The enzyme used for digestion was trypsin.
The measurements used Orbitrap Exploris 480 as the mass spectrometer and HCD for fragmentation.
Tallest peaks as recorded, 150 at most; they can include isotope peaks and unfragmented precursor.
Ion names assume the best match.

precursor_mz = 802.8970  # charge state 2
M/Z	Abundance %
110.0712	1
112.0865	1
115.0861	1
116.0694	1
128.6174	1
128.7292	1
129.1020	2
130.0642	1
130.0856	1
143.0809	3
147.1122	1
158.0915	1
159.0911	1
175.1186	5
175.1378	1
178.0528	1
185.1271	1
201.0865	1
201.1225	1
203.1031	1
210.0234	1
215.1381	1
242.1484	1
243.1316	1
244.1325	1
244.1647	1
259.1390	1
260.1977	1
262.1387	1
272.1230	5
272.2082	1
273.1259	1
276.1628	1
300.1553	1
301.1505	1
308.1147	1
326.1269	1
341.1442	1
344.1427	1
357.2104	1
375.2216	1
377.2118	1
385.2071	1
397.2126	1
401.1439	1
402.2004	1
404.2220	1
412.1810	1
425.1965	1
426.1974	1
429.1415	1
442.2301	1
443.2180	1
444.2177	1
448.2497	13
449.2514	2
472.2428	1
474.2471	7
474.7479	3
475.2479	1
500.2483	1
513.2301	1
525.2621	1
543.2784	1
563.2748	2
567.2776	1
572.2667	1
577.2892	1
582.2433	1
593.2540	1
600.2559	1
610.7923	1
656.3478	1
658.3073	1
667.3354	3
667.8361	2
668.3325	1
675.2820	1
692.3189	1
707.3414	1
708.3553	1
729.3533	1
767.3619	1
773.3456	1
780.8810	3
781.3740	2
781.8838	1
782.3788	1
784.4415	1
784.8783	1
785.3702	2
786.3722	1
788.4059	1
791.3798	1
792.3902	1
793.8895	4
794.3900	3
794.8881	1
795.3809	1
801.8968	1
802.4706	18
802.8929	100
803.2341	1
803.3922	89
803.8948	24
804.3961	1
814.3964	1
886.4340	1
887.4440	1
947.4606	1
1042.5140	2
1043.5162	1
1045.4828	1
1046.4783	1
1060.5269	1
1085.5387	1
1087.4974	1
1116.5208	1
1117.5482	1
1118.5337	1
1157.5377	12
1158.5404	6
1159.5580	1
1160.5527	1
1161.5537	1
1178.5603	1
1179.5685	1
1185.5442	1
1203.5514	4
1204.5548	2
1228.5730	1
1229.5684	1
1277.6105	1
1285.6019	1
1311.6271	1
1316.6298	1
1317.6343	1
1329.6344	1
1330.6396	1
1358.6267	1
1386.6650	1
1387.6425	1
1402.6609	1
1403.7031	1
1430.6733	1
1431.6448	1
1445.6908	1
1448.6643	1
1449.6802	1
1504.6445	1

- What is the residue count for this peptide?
  15 amino acid residues.

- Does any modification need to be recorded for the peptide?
  No modification to report.

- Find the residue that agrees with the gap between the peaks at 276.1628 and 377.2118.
  The separation is 101.0490, consistent with threonine (T) at residue mass 101.0477.

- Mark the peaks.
  802.8929 → precursor++
803.3922 → precursor++ isotope
803.8948 → precursor++ 2nd isotope
448.2497 → y4
1157.5377 → b11
474.2471 → y8++
1158.5404 → b11 isotope
175.1186 → y1
272.1230 → b3
793.8895 → precursor-H2O++
1203.5514 → y11-NH3
794.3900 → precursor-H2O++ isotope
667.3354 → y12++
143.0809 → b2
474.7479 → y8++ isotope
449.2514 → y4 isotope
667.8361 → y12++ isotope
1204.5548 → y11-NH3 isotope
1042.5140 → b10
563.2748 → y5
1116.5208 → y10-NH3
259.1390 → y2-NH3
791.3798 → y7
794.8881 → precursor-H2O++ 2nd isotope
115.0861 → a2
1045.4828 → y9-NH3
1316.6298 → y12-NH3
692.3189 → y6
543.2784 → b6
804.3961 → precursor++ 3rd isotope
158.0915 → y1-NH3
112.0865 → imm. R-NH3
1430.6733 → b14
1043.5162 → b10 isotope
1228.5730 → b12
273.1259 → b3 isotope
610.7923 → y11++
668.3325 → y12++ 2nd isotope
215.1381 → int. EI-CO
201.0865 → int. AE
1046.4783 → y9-NH3 isotope
1329.6344 → b13
475.2479 → y8++ 2nd isotope
1330.6396 → b13 isotope
675.2820 → y6-NH3
814.3964 → b8
276.1628 → y2
567.2776 → y10++
1229.5684 → b12 isotope
385.2071 → b4
792.3902 → y7 isotope
357.2104 → a4
658.3073 → b7
525.2621 → b6-H2O
500.2483 → int. DRVE
1311.6271 → b13-H2O
243.1316 → int. EI
1317.6343 → y12-NH3 isotope
472.2428 → b5
377.2118 → y3
1445.6908 → y13-NH3
203.1031 → int. TT
344.1427 → int. VED
201.1225 → int. IS

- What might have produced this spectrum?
  AAEISADRVEDATTR, near certain

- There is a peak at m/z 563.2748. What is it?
  What appears at m/z 563.2748 is y5, namely the last 5 residues (DATTR), charge 1+.